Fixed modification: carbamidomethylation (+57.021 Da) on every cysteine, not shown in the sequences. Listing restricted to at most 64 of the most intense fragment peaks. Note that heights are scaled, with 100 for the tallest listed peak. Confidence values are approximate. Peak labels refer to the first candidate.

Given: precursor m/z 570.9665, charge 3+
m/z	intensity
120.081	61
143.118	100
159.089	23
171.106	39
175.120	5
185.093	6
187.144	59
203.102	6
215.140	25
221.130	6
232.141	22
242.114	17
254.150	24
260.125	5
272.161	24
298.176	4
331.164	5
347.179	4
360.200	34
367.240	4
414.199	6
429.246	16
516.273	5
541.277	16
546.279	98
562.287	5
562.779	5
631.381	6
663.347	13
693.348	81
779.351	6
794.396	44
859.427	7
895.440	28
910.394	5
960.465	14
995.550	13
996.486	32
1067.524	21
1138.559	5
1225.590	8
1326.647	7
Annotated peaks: {"120.081": "imm. F", "143.118": "a2", "175.120": "y1", "185.093": "internal TT-18", "187.144": "internal IT-28", "203.102": "internal TT", "215.140": "internal IT", "232.141": "y2", "242.114": "internal TSA-18", "254.150": "b3-18", "260.125": "internal TSA", "272.161": "b3", "331.164": "internal TSAA", "347.179": "y5^2", "360.200": "y3", "367.240": "b4-18", "546.279": "y4", "693.348": "y5", "794.396": "y6", "895.440": "y7", "996.486": "y8", "1067.524": "y9", "1138.559": "y10", "1225.590": "y11", "1326.647": "y12"}
Candidate: GITITSAATTTFWQGR
How sure: 99%
Close rivals: none
PTMs: none; Chemical formula: C76H119N21O24; Matched intensity: 79%; Bond coverage: 13 of 15; Protein match: Elongation factor G (fusA, Q57CQ5); Location: 60-75; Taxon: Brucella abortus; Order taken from the database: G1-T3

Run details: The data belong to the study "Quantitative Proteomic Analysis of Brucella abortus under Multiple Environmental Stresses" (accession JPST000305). Organism: Brucella abortus. Brucella abortus was exposed for 3 h to seven single stresses (serum, nutrient starvation, acid/heat/salt/osmotic, peroxide/nitric oxide, oxygen deficiency, iron limitation, polymyxin B) and a combined multi-stress, then compared with a control grown in tryptic soy broth. Label-free proteomics quantified the proteome changes, with two biological and two technical replicates per condition. Cells were washed, sonicated in lysis buffer, then proteins were reduced, alkylated and trypsin-digested in solution. Nano-LC C18, 195 min gradient, Q Exactive HF, data-dependent top-15 HCD, label-free quantification with Proteome Discoverer/SEQUEST. Recorded for this sample: strain: 104-M; material: cells. Enzyme: trypsin.